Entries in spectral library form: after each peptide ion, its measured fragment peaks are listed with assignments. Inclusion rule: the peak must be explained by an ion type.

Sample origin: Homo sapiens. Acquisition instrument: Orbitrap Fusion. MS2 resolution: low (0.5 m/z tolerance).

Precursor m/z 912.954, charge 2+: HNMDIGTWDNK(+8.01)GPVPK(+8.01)
(155.05 : 244) y1
(234.12 : 160) y2-H2O or b2-H2O
(252.07 : 999) y2 or b2
(355.17 : 133) a3
(365.06 : 227) b3-H2O
(383.21 : 113) b3
(481.17 : 143) b4-NH3
(498.16 : 348) b4
(505.26 : 183) y5
(583.20 : 148) a5
(611.27 : 256) b5
(641.33 : 118) y6
(755.46 : 213) y7
(778.49 : 133) y14-H2O^2 or b14-H2O^2
(844.47 : 130) y15^2
(1056.52 : 124) y9
(1070.34 : 106) b9
(1156.40 : 107) a10
(1157.53 : 131) y10
(1214.52 : 302) y11
(1215.52 : 127) y11 M+1
(1327.59 : 168) y12
(1328.56 : 128) y12 M+1
(1573.65 : 202) b14 or y14
Estimated confidence: very high, 99%

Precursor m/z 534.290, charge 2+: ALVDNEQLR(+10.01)
(157.09 : 999) a2
(185.12 : 867) y1 or b2
(256.09 : 117) a3
(298.19 : 90) y2
(426.26 : 154) y3
(525.34 : 240) precursor-H2O^2
(555.25 : 113) y4
(669.32 : 570) y5
(670.28 : 160) y5 M+1
(766.31 : 65) y6-H2O
(767.30 : 98) y6-NH3
(784.29 : 897) y6
(785.24 : 330) y6 M+1
(883.41 : 880) y7
(884.38 : 407) y7 M+1
Estimated confidence: very high, 99%

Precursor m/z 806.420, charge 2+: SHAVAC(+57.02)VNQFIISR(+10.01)
(185.10 : 277) y1
(197.11 : 140) a2
(207.11 : 73) b2-H2O
(208.03 : 180) b2-NH3
(225.05 : 999) b2
(272.11 : 84) y2
(278.06 : 105) b3-H2O
(296.09 : 959) b3
(367.20 : 150) a4 or y3-H2O
(385.26 : 92) y3
(395.16 : 244) b4
(466.22 : 148) b5
(626.24 : 71) b6
(755.32 : 124) y6-H2O
(756.35 : 136) y6-NH3
(763.14 : 73) y13^2
(887.43 : 178) y7
(888.46 : 80) y7 M+1
(986.55 : 173) y8
(1146.54 : 499) y9
(1147.53 : 224) y9 M+1
(1217.55 : 930) y10
(1218.58 : 441) y10 M+1
(1316.63 : 518) y11
(1317.65 : 343) y11 M+1
(1387.66 : 627) y12
(1388.65 : 524) y12 M+1
Estimated confidence: very high, 99%

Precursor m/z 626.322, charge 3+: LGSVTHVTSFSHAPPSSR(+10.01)
(171.09 : 102) b2
(185.10 : 268) y1
(258.10 : 141) b3
(277.13 : 153) y5^2
(339.18 : 148) b4-H2O
(456.34 : 150) y4
(553.36 : 999) y5
(554.32 : 252) y5 M+1
(618.35 : 201) b12-H2O^2
(624.31 : 256) y6
(710.39 : 109) y13^2
(761.33 : 138) y7
(882.50 : 191) b9 or y17^2
(1098.55 : 150) b11-H2O
(1116.57 : 153) b11
(1183.54 : 101) y11
Estimated confidence: very high, 99%

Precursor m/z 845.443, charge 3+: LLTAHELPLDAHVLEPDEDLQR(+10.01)
(185.08 : 436) y1
(199.06 : 222) a2
(209.12 : 193) b2-H2O
(227.12 : 224) b2
(310.25 : 176) b3-H2O
(426.27 : 256) y3
(508.31 : 187) a5
(656.52 : 329) b12^2
(665.27 : 238) b6
(670.32 : 189) y5
(778.35 : 416) b7
(779.46 : 264) b7 M+1
(827.02 : 247) b15^2
(879.40 : 255) y15^2
(882.36 : 890) y7
(883.36 : 370) y7 M+1
(1011.42 : 291) y8
(1012.42 : 172) y8 M+1
(1068.71 : 184) y18^2
(1103.57 : 187) b10
(1124.50 : 999) y9
(1125.53 : 568) y9 M+1
(1174.59 : 534) b11
(1223.53 : 434) y10
(1224.58 : 182) y10 M+1
(1360.58 : 487) y11
(1361.63 : 426) y11 M+1
Estimated confidence: very high, 99%